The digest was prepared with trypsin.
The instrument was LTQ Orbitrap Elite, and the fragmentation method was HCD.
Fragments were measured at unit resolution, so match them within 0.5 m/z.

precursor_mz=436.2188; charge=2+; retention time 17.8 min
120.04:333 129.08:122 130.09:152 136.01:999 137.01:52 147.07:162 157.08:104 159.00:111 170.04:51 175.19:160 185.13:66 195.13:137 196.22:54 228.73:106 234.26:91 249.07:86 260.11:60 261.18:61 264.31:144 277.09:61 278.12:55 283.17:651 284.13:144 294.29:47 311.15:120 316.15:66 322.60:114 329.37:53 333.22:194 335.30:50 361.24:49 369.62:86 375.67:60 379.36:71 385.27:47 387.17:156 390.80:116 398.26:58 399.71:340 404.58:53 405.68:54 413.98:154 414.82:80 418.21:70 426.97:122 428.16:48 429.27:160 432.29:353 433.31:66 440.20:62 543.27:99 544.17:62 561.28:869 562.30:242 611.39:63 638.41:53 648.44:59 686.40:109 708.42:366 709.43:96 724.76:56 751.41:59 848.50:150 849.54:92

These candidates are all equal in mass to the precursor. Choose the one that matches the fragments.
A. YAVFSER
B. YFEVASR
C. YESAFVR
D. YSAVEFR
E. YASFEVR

B: YFEVASR.

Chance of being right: 95%
Labelled peaks: 175.19 is y1 | 333.22 is y3 | 432.29 is y4 | 561.28 is y5 | 708.42 is y6 | 311.15 is b2 | 440.20 is b3 | 157.08 is y1-H2O | 316.15 is y3-NH3 | 543.27 is y5-H2O | 283.17 is a2 | 120.04 is imm F | 433.31 is y4+i | 562.30 is y5+i | 709.43 is y6+i